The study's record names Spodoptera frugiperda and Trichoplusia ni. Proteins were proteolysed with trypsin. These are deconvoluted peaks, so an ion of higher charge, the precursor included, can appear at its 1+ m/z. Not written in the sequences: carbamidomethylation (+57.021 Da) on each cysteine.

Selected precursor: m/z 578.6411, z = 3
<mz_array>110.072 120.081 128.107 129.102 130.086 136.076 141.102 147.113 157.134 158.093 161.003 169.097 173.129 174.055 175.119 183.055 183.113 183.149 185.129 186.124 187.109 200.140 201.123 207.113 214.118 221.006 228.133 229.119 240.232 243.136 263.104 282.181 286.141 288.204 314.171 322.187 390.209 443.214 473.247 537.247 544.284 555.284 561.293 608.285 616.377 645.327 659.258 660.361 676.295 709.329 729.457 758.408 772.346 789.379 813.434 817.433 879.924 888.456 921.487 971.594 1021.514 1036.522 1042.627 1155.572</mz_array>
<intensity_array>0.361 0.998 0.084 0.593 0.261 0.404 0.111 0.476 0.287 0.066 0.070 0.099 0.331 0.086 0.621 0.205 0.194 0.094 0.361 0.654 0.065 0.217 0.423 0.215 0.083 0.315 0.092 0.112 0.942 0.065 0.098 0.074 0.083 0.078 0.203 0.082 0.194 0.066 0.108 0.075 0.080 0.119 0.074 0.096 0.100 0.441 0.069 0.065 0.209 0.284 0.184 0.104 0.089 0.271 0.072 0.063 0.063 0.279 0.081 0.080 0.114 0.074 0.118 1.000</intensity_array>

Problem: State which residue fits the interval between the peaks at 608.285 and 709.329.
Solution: Between the peaks lies a gap of 101.044, matching threonine (T), for which the residue mass is 101.048.

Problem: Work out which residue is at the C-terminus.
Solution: Arginine, written R.

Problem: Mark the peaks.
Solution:
175.12 y1 +R
390.21 y4 +GTG
537.25 y5 +M(ox)
608.29 y6 +A
709.33 y7 +T
921.49 y9 +VI
1036.52 y10 +D
201.12 b2 +VT
813.43 b8
158.09 y1-NH3
473.25 y5-CH4SO
544.28 y6-CH4SO
758.41 y15-H2O²⁺
183.11 b2-H2O
282.18 b3-H2O
173.13 a2

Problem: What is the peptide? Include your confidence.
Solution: VTVADLVDVITAM(ox)GTGR (confident, 99%)

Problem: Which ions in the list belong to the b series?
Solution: b2 and b8.

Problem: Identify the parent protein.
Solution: Interferon-inducible double-stranded RNA-dependent protein kinase activator A homolog isoform X1 (LOC118269071, A0A0K0K6V6, Spodoptera frugiperda), residues 117 to 133 (other genes whose proteins hold it: 1).

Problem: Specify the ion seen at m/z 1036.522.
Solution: Assignment for m/z 1036.522: y10, i.e. the last 10 residues (DVITAMGTGR), charge 1+.

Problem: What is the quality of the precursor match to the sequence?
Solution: The computed m/z is 578.6416; the error is therefore -0.8 ppm.